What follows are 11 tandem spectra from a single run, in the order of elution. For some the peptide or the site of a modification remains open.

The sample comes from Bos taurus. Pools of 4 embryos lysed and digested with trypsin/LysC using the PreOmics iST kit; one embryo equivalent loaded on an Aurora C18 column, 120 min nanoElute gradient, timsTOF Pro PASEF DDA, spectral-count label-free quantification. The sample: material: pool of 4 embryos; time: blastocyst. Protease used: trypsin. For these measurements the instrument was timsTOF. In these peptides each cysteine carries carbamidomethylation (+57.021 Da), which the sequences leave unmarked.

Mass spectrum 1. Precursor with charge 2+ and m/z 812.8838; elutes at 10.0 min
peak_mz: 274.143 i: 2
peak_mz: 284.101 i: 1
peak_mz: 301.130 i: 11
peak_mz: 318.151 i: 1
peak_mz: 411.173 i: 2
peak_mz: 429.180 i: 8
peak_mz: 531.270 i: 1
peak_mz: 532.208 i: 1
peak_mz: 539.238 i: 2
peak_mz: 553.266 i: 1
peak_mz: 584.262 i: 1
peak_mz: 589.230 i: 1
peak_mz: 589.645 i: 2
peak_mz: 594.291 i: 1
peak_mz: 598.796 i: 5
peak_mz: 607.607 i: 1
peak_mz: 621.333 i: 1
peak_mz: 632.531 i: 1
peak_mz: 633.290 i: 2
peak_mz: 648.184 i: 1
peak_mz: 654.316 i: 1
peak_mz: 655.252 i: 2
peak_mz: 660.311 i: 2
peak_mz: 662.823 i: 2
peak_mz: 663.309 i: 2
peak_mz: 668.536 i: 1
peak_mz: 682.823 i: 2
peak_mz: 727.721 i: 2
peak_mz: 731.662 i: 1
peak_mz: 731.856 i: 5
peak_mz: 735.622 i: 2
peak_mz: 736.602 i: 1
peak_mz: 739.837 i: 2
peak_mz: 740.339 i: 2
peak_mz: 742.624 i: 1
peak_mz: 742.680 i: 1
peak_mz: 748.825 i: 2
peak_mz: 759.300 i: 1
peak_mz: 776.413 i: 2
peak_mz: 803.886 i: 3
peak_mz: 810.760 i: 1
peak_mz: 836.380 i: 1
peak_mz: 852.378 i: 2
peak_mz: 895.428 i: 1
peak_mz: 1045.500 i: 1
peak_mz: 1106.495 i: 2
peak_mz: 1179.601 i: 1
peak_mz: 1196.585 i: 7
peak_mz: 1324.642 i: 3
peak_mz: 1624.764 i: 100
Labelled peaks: b2 (301.13), b3-H2O (411.17), b3 (429.18), y12 2+ (598.80), y13-NH3 2+ (654.32), y13 2+ (662.82), b14 2+ (739.84), b14 2+ isotope (740.34), y8 (776.41), p-H2O 2+ (803.89), b10 (1106.50), y12 (1196.59), y13 (1324.64), p (1624.76)
Match: YHQPGHEGVTSAVDK, good, 90%
Theoretical neutral mass: 1623.7641 Da; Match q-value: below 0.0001; Protein: CD151 antigen (CD151, Q3ZBH3); Residues: 134-148

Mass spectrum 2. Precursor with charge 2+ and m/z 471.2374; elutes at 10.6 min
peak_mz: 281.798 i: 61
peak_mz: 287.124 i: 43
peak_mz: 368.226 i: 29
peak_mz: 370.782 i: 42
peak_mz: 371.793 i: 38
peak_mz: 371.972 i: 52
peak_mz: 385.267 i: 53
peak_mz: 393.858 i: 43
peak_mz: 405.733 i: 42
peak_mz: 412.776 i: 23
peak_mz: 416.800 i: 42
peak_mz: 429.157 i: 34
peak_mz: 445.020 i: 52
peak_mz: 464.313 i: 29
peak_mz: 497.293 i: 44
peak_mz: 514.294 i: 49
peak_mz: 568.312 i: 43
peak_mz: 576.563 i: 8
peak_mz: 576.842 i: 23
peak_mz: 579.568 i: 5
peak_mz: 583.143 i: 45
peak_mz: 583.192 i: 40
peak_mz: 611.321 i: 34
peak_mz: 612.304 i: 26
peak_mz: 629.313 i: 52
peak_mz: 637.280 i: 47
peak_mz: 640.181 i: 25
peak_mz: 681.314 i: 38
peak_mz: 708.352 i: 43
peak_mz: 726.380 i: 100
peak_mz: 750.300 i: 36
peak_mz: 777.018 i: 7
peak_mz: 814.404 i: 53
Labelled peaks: y6 (681.31), b6 (708.35)
Match: LFTVSCSK, tentative, 40%; alternatively something unlisted, tentative, 60%

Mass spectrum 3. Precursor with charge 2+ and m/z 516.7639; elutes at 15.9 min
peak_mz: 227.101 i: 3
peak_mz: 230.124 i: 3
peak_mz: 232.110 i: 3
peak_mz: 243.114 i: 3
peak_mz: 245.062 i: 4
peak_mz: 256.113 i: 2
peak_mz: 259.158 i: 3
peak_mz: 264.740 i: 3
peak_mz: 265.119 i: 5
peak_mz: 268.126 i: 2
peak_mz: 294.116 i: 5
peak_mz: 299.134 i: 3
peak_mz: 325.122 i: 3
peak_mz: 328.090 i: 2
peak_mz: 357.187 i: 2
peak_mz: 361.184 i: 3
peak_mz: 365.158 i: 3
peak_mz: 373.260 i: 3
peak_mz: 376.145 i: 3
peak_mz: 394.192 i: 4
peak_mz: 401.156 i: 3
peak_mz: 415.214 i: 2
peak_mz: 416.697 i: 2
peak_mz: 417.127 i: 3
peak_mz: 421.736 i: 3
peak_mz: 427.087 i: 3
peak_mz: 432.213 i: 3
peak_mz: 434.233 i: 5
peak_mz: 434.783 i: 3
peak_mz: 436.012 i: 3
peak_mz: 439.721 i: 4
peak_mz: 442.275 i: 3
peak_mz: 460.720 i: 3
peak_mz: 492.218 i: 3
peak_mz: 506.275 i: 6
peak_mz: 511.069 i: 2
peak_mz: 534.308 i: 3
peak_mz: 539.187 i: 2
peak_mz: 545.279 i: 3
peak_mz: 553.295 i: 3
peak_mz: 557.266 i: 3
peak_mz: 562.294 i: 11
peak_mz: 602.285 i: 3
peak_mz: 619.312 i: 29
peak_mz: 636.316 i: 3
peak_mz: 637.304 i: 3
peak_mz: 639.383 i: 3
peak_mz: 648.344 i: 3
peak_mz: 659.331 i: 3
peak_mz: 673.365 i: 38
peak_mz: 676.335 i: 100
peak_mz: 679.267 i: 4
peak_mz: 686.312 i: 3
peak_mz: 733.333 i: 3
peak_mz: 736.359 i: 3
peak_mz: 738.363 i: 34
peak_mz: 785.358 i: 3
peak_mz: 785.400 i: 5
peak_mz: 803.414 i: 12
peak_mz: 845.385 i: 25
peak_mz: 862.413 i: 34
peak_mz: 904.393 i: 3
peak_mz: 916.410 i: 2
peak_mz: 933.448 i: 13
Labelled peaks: no ion series assigned
Match: unidentified

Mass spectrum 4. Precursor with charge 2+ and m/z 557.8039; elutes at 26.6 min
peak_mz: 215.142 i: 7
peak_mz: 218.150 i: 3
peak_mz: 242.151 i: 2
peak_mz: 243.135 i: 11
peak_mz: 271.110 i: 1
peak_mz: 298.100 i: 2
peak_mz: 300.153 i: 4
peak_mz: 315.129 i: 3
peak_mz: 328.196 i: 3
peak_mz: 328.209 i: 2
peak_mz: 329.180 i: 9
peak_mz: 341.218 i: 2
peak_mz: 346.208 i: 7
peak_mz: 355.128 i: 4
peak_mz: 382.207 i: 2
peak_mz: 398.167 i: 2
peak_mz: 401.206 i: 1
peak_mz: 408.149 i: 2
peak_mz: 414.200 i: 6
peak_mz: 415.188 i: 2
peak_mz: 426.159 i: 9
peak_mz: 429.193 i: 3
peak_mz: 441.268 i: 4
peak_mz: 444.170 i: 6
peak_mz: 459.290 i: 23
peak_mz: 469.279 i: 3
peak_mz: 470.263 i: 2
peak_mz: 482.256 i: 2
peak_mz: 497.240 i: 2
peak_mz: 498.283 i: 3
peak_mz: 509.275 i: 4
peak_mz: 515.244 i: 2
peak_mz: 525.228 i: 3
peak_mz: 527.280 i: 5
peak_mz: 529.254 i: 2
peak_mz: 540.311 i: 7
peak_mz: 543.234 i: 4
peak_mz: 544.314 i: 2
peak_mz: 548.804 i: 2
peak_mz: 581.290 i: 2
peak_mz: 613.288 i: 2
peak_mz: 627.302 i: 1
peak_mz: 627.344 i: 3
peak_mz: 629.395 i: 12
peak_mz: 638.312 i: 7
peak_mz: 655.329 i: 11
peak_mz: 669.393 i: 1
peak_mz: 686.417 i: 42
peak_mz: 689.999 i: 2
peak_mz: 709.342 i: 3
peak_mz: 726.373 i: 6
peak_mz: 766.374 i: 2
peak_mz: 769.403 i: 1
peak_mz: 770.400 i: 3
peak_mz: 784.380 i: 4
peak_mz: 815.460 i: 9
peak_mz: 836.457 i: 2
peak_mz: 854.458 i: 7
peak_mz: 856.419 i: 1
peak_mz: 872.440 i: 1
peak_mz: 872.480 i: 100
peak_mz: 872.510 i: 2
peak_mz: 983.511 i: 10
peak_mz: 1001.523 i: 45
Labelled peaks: a2 (215.14), y2 (218.15), int LQ (242.15), b2 (243.14), b3 (300.15), int GEGA (315.13), y3-H2O (328.20), y3-NH3 (329.18), int VLQ (341.22), y3 (346.21), b4 (429.19), y4 (459.29), p-H2O 2+ (548.80), y6 (629.40), b7-H2O (638.31), y7-NH3 (669.39), y7 (686.42), b8 (769.40), y8 (815.46), y9-H2O (854.46), y9 (872.48), y10-H2O (983.51), y10 (1001.52)
Match: IEGEGAVLQAK, firm, 99%
Theoretical neutral mass: 1113.6030 Da; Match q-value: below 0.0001; Protein: Major vault protein (MVP, Q3SYU9); Residues: 735-745

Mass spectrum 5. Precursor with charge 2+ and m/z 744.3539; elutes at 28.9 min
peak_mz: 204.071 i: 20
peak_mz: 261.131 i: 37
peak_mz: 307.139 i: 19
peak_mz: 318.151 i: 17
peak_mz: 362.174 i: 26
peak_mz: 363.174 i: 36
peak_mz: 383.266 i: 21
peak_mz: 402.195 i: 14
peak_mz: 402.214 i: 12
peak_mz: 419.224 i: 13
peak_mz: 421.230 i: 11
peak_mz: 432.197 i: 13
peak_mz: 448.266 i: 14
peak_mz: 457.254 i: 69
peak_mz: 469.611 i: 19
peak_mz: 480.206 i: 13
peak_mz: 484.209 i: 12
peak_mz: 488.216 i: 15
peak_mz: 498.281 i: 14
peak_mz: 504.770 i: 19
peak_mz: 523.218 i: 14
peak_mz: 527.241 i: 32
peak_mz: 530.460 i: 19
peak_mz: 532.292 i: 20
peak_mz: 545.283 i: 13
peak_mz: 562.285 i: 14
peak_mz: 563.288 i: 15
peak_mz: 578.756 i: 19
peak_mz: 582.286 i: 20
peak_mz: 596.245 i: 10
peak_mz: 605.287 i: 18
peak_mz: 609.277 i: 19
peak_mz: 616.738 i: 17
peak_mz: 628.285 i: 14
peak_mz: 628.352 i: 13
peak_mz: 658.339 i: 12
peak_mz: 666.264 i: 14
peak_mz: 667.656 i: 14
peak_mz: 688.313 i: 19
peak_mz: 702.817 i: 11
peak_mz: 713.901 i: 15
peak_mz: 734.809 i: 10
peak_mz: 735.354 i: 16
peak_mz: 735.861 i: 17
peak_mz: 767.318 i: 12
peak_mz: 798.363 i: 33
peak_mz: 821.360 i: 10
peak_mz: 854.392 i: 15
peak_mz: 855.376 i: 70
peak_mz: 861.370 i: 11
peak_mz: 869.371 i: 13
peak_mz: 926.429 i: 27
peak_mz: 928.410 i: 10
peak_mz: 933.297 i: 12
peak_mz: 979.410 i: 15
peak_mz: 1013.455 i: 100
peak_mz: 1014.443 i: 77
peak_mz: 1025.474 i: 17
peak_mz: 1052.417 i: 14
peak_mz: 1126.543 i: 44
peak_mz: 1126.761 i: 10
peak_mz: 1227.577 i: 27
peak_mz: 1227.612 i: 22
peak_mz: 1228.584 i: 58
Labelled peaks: b2 (261.13), b3 (362.17), y4-NH3 (402.20), y4 (419.22), b4-H2O (457.25), b5 (562.29), y5 (582.29), y12-H2O 2+ (605.29), p-H2O 2+ (735.35), p-H2O 2+ isotope (735.86), y7 (798.36), y8 (855.38), y9 (926.43), y10 (1013.46), y11 (1126.54), b12 (1227.58)
Match: IM[Oxidation]TISAGDTYASNK, firm, 99%
Theoretical neutral mass: 1486.6974 Da; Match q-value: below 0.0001; Protein: Plakophilin-2 (PKP2, A4IF71); Residues: 769-782

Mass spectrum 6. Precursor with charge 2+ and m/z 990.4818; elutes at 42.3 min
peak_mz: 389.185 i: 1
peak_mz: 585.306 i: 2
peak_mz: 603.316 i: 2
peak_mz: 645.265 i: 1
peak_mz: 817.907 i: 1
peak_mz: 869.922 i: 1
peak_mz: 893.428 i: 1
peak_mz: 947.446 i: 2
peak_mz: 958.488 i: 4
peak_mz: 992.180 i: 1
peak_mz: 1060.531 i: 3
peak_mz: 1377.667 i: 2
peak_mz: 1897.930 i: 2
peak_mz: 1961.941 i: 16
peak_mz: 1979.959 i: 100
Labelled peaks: b3 (389.19), b5-H2O (585.31), b5 (603.32), y15 2+ (869.92), y8 (947.45), p-CH4SO 2+ (958.49), y9 (1060.53), y12 (1377.67), p (1979.96)
Match: QLM[Oxidation]TLTSELSQARDENK, good, 90%
Theoretical neutral mass: 1978.9630 Da; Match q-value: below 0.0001; Protein: Ezrin (EZR, P31976); Residues: 525-541

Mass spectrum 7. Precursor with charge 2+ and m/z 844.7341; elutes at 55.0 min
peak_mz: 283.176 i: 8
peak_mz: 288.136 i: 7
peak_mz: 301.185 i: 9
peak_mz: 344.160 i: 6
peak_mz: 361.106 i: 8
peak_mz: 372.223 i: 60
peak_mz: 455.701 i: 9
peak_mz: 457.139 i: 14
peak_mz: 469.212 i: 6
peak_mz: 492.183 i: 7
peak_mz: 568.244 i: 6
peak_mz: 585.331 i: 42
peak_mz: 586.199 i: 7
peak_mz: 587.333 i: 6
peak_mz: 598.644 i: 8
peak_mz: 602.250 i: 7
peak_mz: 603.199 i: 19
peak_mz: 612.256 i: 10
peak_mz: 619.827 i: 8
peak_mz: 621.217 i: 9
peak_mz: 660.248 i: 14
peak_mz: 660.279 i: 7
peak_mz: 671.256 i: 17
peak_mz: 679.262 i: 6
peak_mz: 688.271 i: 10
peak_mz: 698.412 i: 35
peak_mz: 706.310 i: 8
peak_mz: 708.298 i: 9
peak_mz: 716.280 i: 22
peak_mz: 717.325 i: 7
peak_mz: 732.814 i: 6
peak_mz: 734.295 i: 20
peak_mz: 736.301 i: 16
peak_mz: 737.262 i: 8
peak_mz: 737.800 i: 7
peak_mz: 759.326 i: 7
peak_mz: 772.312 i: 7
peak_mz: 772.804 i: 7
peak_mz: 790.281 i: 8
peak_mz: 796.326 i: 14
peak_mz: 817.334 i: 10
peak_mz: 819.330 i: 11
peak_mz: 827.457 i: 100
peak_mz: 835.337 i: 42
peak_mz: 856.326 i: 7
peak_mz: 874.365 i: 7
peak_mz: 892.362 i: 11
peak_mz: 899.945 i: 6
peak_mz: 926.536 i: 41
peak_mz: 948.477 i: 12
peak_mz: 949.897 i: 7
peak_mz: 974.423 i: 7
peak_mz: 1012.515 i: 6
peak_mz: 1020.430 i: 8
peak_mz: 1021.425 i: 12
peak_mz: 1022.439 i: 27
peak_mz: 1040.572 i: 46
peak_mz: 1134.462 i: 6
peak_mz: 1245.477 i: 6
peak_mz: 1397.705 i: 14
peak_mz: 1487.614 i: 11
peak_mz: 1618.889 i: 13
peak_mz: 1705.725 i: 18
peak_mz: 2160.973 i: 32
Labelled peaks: no ion series assigned
Match: unassigned

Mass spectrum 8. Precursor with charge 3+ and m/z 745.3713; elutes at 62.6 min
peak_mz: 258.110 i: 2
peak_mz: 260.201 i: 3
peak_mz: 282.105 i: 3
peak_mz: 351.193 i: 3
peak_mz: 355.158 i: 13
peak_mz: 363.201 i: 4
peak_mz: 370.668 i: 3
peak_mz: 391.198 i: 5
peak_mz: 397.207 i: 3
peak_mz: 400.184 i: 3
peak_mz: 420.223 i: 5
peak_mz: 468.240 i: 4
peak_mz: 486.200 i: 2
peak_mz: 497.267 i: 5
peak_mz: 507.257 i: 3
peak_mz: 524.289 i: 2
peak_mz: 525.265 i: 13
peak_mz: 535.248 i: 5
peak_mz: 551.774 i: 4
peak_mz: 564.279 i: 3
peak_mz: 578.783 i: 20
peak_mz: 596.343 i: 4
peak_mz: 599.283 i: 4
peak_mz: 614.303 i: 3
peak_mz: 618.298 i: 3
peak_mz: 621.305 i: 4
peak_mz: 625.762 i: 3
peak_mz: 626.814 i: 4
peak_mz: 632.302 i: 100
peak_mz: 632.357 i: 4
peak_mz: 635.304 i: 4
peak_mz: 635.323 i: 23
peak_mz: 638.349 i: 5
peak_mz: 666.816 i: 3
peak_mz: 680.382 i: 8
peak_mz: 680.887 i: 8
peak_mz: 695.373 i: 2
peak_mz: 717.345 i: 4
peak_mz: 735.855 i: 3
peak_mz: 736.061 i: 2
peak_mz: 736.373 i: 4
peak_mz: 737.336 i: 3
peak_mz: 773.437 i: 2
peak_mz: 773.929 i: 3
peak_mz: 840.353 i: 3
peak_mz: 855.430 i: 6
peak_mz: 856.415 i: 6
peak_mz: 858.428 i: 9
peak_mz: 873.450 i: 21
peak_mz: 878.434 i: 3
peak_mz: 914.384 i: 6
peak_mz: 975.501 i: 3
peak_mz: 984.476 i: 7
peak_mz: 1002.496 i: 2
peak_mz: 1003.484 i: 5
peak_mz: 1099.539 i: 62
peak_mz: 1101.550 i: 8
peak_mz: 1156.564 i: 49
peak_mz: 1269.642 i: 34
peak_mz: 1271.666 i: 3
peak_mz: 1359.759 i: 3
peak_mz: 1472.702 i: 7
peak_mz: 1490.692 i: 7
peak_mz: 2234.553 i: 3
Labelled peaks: no ion series assigned
Match: unidentified

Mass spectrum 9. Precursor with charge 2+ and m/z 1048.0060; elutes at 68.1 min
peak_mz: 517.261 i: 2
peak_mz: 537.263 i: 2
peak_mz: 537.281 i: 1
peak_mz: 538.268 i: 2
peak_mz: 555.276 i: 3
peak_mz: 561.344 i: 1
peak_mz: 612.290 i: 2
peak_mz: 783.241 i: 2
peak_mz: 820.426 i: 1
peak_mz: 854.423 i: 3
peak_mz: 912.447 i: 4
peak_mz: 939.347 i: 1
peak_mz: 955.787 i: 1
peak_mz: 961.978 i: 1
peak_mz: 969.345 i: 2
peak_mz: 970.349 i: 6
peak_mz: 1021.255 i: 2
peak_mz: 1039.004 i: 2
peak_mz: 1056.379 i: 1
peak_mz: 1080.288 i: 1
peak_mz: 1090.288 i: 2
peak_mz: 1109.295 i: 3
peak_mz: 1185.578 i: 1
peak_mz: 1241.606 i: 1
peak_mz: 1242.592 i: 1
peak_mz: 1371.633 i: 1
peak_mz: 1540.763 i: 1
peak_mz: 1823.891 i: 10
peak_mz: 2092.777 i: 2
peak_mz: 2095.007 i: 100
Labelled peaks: y5 (517.26), b6-H2O (537.26), b6 (555.28), b7 (612.29), y16 2+ (820.43), b9 (854.42), y18 2+ (912.45), y19 2+ (961.98), p-H2O 2+ (1039.00), y12 (1241.61), y15 (1540.76), y18 (1823.89), p (2095.01)
Match: GDVPSVGLEGPDVDLQGPESK, good, 90%
Theoretical neutral mass: 2094.0117 Da; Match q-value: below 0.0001; Protein: AHNAK nucleoprotein (AHNAK, A0A3Q1NE82); Residues: 4954-4974

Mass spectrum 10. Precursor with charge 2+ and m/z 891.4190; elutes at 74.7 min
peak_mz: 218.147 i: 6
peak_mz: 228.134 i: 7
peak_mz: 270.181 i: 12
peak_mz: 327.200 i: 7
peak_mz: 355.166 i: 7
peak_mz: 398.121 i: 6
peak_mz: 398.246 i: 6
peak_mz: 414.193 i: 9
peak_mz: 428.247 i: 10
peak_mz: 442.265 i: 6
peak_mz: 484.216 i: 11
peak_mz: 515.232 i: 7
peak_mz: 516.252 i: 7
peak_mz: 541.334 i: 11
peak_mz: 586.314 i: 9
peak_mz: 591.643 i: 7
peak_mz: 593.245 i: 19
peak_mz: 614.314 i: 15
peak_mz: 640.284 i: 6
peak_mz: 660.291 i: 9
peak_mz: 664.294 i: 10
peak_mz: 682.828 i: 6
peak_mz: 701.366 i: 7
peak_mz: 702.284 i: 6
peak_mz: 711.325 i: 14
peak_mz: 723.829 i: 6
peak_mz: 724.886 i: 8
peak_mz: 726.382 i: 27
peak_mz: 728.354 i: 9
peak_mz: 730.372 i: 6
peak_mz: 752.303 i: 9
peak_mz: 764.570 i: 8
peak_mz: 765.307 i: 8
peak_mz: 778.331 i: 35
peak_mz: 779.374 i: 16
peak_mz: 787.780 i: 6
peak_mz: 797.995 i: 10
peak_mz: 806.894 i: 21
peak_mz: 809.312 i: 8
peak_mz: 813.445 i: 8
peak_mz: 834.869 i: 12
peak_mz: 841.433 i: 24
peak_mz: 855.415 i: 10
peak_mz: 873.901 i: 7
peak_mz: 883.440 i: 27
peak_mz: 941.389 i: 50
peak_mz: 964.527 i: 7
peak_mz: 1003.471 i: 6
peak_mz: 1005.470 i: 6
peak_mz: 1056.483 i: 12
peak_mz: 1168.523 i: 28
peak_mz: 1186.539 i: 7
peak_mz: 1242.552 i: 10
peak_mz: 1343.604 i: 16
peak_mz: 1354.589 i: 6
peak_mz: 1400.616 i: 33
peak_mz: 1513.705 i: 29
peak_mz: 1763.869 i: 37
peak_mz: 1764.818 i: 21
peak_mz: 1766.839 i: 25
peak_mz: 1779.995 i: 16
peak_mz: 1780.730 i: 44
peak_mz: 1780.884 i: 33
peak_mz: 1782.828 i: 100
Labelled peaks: no ion series assigned
Match: no confident match

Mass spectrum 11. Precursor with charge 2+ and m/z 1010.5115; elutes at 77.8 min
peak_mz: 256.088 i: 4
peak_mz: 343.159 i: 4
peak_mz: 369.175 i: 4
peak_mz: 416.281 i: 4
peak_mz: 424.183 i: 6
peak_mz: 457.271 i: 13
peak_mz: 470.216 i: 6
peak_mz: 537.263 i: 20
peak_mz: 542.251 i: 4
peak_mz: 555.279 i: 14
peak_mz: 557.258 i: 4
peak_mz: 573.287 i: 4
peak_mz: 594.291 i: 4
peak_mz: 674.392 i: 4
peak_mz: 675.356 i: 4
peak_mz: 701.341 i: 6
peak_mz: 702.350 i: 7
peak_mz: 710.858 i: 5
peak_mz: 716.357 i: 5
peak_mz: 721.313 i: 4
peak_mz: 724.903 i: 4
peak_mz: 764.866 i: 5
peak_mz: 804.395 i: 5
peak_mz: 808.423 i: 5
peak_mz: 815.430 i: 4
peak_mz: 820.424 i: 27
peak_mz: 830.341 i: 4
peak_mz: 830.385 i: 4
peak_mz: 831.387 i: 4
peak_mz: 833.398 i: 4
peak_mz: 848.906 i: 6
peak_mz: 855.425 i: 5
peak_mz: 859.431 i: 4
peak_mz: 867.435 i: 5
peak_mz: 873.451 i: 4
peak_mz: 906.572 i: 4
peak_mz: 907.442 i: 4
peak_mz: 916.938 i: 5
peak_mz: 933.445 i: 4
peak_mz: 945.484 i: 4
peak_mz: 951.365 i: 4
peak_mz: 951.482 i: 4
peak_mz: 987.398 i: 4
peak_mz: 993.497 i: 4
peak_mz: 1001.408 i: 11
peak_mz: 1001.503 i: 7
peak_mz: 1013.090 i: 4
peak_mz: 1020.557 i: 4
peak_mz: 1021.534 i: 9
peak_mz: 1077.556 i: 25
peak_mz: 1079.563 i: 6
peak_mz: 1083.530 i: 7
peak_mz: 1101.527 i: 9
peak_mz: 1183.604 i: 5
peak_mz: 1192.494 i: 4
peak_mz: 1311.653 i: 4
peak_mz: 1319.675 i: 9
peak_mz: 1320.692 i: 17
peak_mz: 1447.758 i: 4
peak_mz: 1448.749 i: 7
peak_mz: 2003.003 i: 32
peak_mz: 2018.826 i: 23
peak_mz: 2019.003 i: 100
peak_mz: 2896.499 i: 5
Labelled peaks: b3-H2O (256.09), b4-H2O (369.18), y4 (416.28), b6-H2O (555.28), b6 (573.29), b7 (701.34), y15-H2O 2+ (808.42), y7 (820.42), b8 (830.39), p-H2O 2+ (1001.50), y9 (1020.56), y10 (1077.56), b11-H2O (1083.53), b11 (1101.53), b12-NH3 (1183.60), y12 (1319.68), y13 (1447.76)
Match: DGTISVQELGTVM[Oxidation]QEVGLK, good, 90%
Theoretical neutral mass: 2019.0194 Da; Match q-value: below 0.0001; Protein: CALML5 protein (CALML5, A4IFQ6); Residues: 25-43